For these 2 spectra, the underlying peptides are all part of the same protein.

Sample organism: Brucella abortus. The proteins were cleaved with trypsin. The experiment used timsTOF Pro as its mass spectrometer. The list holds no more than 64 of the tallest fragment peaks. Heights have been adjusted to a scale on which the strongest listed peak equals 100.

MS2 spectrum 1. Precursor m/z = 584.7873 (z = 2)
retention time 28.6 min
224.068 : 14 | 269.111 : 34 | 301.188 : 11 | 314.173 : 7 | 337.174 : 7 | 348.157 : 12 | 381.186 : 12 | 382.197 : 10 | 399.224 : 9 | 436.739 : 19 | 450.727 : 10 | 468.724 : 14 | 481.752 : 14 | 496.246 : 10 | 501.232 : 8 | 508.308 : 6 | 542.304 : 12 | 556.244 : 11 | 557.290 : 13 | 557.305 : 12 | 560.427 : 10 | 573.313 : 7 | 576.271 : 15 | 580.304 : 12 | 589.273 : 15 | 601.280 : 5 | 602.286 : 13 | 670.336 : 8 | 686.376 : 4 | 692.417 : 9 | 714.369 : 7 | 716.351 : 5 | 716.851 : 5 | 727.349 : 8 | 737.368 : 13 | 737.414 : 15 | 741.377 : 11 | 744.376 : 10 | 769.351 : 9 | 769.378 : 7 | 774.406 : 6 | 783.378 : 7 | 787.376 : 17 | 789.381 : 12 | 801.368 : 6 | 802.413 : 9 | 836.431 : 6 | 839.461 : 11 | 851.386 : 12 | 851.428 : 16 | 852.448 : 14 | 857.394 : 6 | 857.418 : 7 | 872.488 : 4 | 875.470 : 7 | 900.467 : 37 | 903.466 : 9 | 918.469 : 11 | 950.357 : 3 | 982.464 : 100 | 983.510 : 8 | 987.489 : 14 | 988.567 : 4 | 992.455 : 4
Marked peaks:
269.11 → y2
382.20 → y3
399.22 → int PTIS
450.73 → b8++
576.27 → precursor-NH3++
580.30 → y5
589.27 → b5
769.38 → b7-H2O
787.38 → b7
851.43 → y7
900.47 → b8
982.46 → y8
987.49 → b9
Matches:
#1 SVMDRPTISY [99%]

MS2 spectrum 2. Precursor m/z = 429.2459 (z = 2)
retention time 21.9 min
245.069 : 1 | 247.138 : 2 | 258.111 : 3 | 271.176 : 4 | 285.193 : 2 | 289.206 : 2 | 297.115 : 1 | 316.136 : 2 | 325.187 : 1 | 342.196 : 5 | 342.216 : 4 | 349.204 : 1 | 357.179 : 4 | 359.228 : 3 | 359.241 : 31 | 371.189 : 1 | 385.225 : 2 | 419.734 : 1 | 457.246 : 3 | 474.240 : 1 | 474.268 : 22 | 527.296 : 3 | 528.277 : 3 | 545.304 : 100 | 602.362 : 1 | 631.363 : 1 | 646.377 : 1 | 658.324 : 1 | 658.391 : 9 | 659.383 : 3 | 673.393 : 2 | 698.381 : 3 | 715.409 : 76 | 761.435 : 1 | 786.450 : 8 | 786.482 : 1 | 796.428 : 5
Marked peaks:
258.11 → int ADA
271.18 → y2-NH3
342.22 → y3-NH3
349.20 → y7-H2O++
357.18 → int GIAD
359.24 → y3
457.25 → y4-NH3
474.27 → y4
527.30 → y5-H2O
528.28 → y5-NH3
545.30 → y5
658.39 → y6
698.38 → y7-NH3
715.41 → y7
786.45 → y8
Matches:
#1 AAGIADAIR [99%]

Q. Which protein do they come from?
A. Arginase (arcB, P0A2Y1).

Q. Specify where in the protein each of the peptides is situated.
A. AAGIADAIR (28-36), SVMDRPTISY (297-306).

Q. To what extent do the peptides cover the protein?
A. Covered: 19 of 306 residues = 6%.